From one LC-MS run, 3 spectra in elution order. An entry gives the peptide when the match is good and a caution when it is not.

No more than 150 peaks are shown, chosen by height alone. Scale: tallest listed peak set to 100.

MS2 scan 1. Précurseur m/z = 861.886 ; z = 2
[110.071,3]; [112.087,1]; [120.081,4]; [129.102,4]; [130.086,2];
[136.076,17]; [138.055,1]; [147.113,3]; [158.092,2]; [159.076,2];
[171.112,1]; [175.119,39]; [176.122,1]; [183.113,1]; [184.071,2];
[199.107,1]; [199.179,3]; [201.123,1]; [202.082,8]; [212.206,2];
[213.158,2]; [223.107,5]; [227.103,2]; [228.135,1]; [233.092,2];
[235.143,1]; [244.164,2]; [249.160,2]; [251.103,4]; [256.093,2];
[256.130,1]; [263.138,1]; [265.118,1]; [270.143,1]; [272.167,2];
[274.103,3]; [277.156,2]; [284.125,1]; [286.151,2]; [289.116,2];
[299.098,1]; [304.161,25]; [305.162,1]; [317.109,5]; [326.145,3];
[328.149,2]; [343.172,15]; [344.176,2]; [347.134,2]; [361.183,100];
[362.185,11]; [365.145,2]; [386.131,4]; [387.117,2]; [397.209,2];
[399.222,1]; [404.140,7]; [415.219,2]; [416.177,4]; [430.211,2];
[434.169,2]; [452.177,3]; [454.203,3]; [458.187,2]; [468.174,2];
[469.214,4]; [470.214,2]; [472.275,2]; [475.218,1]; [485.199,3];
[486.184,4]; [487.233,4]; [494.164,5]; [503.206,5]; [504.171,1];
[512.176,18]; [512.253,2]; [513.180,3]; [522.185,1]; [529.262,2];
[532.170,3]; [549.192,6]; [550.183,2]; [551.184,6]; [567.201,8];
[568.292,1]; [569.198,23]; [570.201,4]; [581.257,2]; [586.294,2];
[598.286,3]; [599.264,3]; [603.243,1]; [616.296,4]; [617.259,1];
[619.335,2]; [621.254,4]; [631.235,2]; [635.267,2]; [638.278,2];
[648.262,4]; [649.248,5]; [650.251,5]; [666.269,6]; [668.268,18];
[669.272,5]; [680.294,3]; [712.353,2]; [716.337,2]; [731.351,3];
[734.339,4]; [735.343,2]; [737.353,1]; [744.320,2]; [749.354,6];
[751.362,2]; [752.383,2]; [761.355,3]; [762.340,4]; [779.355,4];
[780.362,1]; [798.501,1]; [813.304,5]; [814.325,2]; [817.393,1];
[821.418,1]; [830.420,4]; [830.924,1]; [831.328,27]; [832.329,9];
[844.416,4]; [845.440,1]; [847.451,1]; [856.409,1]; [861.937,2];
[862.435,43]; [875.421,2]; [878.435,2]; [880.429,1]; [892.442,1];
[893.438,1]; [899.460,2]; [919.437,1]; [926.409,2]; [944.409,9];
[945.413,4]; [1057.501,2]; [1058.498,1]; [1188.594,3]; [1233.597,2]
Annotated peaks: 175.119 y1 | 304.161 y2 | 361.183 y3 | 512.176 y4 | 569.198 y5 | 668.268 y6 | 831.328 y7 | 944.409 y8 | 1057.501 y9 | 251.103 b2 | 365.145 b3 | 452.177 b4 | 567.201 b5 | 666.269 b6 | 779.355 b7 | 892.442 b8 | 158.092 y1-NH3 | 286.151 y2-H2O | 343.172 y3-H2O | 494.164 y4-H2O | 551.184 y5-H2O | 926.409 y8-H2O | 233.092 b2-H2O | 347.134 b3-H2O | 434.169 b4-H2O | 549.192 b5-H2O | 550.183 b5-NH3 | 648.262 b6-H2O | 649.248 b6-NH3 | 875.421 b8-NH3 | 223.107 a2 | 638.278 a6 | 751.362 a7 | 184.071 internal SN-H2O | 202.082 internal SN | 213.158 internal VI | 235.143 internal YV-CO | 249.160 internal IY-CO | 263.138 internal YV | 277.156 internal IY | 289.116 internal SNS | 299.098 internal NSD-H2O | 317.109 internal NSD | 404.140 internal SNSD | 415.219 internal SDVI | 416.177 internal NSDV | 112.087 immonium R-NH3 | 136.076 immonium Y | 176.122 y1 iso1 | 305.162 y2 iso1 | 344.176 y3-H2O iso1 | 362.185 y3 iso1 | 513.180 y4 iso1 | 570.201 y5 iso1 | 669.272 y6 iso1 | 780.362 b7 iso1 | 832.329 y7 iso1 | 893.438 b8 iso1 | 945.413 y8 iso1 | 1058.498 y9 iso1
Candidate: YSNSDVIIYVGC[+47.9847]GER - 90%
Modifications: trioxidation on C12
Species: Mus musculus

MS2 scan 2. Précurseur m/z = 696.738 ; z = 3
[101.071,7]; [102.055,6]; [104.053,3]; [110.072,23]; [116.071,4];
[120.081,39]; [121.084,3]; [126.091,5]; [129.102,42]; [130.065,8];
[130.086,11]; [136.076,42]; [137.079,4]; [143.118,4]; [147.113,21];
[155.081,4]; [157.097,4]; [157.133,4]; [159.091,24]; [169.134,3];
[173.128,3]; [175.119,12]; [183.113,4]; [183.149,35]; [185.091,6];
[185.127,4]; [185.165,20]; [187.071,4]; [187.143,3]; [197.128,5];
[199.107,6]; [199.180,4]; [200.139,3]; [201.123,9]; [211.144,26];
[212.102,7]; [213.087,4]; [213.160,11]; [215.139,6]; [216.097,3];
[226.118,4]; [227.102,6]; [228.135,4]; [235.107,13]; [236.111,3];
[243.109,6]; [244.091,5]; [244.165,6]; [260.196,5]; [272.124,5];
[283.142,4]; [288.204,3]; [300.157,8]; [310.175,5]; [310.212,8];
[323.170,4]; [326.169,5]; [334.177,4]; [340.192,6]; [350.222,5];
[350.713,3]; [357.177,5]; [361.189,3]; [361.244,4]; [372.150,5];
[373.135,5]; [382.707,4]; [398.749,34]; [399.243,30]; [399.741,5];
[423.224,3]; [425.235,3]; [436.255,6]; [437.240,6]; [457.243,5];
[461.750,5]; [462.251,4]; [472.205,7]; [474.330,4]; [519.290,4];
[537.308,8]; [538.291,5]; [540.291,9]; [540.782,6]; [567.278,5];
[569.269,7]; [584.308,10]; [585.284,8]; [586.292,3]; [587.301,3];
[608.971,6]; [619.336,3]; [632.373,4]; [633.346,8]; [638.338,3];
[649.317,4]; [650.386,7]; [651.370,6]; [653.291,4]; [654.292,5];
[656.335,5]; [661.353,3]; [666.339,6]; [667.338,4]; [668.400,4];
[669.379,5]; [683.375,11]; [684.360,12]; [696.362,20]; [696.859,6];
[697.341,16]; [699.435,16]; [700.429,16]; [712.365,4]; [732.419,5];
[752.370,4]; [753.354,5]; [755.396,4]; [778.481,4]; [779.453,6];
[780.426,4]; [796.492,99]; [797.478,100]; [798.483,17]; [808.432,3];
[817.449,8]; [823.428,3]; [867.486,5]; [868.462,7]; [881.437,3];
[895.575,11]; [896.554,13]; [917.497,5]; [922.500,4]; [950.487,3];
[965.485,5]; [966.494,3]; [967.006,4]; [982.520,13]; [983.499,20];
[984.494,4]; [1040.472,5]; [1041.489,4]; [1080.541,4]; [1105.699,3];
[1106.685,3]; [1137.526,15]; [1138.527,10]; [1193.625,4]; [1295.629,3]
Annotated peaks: 147.113 y1 | 260.196 y2 | 361.244 y3 | 474.330 y4 | 699.435 y6 | 350.222 y6++ | 796.492 y7 | 398.749 y7++ | 895.575 y8 | 1105.699 y10 | 213.160 b2 | 585.284 b5 | 684.360 b6 | 868.462 b8 | 983.499 b9 | 1080.541 b10 | 1193.625 b11 | 129.102 y1-H2O | 130.086 y1-NH3 | 778.481 y7-H2O | 779.453 y7-NH3 | 310.175 b3-H2O | 567.278 b5-H2O | 666.339 b6-H2O | 780.426 b7-NH3 | 965.485 b9-H2O | 185.165 a2 | 300.157 internal LAD | 310.212 internal PLV | 323.170 internal PPQ | 326.169 internal DPL | 357.177 internal QEV | 373.135 internal N[+0.9840]QE | 436.255 internal PPQL | 472.205 internal VN[+0.9840]QE | 632.373 internal PLVPPQ | 650.386 internal PPQLTI | 101.071 immonium Q | 102.055 immonium E | 586.292 b5 iso1 | 667.338 b6-H2O iso1 | 966.494 b9-H2O iso1 | 984.494 b9 iso1
Candidate: LVN[+0.9840]QEVLADPLVPPQLTIK - 55%; or LVNQ[+0.9840]EVLADPLVPPQLTIK - 35%
Positional isomers that this scan does not fully resolve.
Species: Mus musculus

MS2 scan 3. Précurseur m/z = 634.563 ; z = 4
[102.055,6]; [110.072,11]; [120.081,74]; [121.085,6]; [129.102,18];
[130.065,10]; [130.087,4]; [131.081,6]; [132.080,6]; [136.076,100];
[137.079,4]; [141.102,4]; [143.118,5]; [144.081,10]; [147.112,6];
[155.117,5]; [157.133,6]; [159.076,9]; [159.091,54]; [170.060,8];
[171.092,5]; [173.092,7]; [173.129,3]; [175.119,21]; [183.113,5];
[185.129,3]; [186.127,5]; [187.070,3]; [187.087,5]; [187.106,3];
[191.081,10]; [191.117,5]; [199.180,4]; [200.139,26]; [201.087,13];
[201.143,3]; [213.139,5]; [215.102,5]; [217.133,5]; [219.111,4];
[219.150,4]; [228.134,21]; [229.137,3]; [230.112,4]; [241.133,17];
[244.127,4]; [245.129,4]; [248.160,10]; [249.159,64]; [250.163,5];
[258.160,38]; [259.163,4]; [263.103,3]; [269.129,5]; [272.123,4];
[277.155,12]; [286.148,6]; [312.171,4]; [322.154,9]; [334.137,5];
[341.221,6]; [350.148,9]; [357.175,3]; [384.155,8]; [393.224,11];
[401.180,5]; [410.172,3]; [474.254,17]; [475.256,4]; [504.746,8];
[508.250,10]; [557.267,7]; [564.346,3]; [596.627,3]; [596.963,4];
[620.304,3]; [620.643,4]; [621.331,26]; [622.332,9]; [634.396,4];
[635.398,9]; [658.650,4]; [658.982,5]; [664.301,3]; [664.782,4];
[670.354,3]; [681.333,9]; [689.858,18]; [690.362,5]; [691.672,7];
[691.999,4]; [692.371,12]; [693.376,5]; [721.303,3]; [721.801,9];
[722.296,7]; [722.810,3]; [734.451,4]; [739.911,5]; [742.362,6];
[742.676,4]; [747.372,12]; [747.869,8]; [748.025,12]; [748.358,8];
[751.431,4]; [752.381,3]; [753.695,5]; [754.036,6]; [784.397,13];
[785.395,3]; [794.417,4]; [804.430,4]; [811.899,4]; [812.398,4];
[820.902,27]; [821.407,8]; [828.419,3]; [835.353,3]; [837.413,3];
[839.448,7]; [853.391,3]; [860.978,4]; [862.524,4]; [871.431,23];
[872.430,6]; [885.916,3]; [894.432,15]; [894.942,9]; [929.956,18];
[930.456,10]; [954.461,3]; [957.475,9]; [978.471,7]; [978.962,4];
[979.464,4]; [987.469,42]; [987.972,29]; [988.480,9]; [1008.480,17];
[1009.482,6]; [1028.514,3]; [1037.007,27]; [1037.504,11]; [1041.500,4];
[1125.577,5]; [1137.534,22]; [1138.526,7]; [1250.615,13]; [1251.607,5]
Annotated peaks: 175.119 y1 | 557.267 y5 | 670.354 y6 | 784.397 y7 | 871.431 y8 | 1008.480 y9 | 504.746 y9++ | 1137.534 y10 | 1250.615 y11 | 689.858 y12++ | 747.372 y13++ | 820.902 y14++ | 894.432 y15++ | 596.627 y15+++ | 929.956 y16++ | 620.304 y16+++ | 987.469 y17++ | 658.650 y17+++ | 1037.007 y18++ | 691.672 y18+++ | 753.695 y19+++ | 277.155 b2 | 811.899 y14-H2O++ | 885.916 y15-NH3++ | 978.471 y17-H2O++ | 249.159 a2 | 159.076 internal DA-CO | 187.070 internal DA | 187.106 internal VD-CO | 191.117 internal AF-CO | 200.139 internal NL-CO | 215.102 internal VD | 219.111 internal AF | 228.134 internal NL | 244.127 internal DK | 263.103 internal FD | 322.154 internal YW-CO | 334.137 internal DAF | 350.148 internal YW | 401.180 internal WVD | 410.172 internal FFD | 102.055 immonium E | 110.072 immonium H | 120.081 immonium F | 136.076 immonium Y | 159.091 immonium W | 121.085 immonium F iso1 | 137.079 immonium Y iso1 | 201.143 internal NL-CO iso1 | 229.137 internal NL iso1 | 250.163 a2 iso1 | 596.963 y15+++ iso1 | 620.643 y16+++ iso1 | 658.982 y17+++ iso1 | 690.362 y12++ iso1 | 747.869 y13++ iso1 | 754.036 y19+++ iso1 | 785.395 y7 iso1 | 812.398 y14-H2O++ iso1 | 821.407 y14++ iso1 | 872.430 y8 iso1 | 894.942 y15++ iso1 | 930.456 y16++ iso1 | 987.972 y17++ iso1 | 988.480 y17++ iso2 | 1009.482 y9 iso1 | 1037.504 y18++ iso1
Candidate: LYWVDAFFDKIEHSNLDGLD[-18.0106]R - 45%; or LYWVDAFFDKIEHSNLD[-18.0106]GLDR - 45%
Positional isomers that this scan does not fully resolve.
Species: Mus musculus

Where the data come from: Derived from Mus musculus. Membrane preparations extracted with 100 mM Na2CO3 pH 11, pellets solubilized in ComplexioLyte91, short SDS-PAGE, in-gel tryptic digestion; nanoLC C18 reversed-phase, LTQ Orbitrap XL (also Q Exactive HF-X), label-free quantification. The sample: genotype: wild type; material: kidney; extract: integral membrane fraction (carbonate-extracted); time: adult. Peptides were generated by digestion with trypsin.